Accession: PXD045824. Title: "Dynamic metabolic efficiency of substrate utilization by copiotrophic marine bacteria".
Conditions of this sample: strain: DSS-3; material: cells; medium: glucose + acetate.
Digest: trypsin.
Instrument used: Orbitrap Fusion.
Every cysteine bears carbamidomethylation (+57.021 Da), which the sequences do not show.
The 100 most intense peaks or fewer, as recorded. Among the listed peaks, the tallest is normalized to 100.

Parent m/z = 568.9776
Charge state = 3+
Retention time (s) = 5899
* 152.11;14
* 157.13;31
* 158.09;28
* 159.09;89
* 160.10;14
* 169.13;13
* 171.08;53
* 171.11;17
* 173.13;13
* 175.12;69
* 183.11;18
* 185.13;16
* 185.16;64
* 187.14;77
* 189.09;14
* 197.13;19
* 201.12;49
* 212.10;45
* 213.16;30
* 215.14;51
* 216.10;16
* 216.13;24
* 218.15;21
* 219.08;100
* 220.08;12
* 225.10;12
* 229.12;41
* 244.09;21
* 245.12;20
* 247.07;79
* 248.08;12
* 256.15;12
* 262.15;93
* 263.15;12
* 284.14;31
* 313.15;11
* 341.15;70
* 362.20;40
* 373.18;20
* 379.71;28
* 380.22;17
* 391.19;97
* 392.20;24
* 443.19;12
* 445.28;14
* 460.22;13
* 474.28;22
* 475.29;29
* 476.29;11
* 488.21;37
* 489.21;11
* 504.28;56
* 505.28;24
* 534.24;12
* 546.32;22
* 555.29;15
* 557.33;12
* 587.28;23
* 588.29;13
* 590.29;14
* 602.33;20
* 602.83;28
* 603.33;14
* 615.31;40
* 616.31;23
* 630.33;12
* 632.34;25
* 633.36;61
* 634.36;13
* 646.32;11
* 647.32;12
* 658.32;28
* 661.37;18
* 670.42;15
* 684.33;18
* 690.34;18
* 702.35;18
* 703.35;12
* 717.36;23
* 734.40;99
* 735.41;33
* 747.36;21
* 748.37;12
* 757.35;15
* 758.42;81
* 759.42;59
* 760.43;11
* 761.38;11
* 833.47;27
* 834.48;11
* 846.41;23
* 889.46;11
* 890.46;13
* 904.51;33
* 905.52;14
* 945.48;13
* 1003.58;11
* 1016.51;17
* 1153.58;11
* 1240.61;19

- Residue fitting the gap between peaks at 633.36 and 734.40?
  Gap: 101.04 | Match: threonine (T) | Residue mass: 101.05

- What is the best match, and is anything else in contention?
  {"LTPNEFVAVTSTNIAK": "99%"}

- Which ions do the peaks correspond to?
  187.14: a2
197.13: b2-H2O
201.12: y2-NH3
215.14: b2
218.15: y2
313.15: int(TPN)
341.15: int(PNE)
445.28: y4
488.21: int(PNEF)
546.32: y5
587.28: int(PNEFV)
588.29: int(PNEFV) M+1
633.36: y6
634.36: y6 M+1
658.32: int(PNEFVA)
684.33: b6-H2O
702.35: b6
703.35: b6 M+1
734.40: y7
735.41: y7 M+1
833.47: y8
834.48: y8 M+1
904.51: y9
905.52: y9 M+1
1003.58: y10
Probably co-isolated: LDLSKLPNHANMWDQIESR, charge 4, m/z 567.54; its peaks: y1 175.12, b2 229.12, y2 262.15, y3 391.19, y4 504.28, y5 632.34, y6 747.36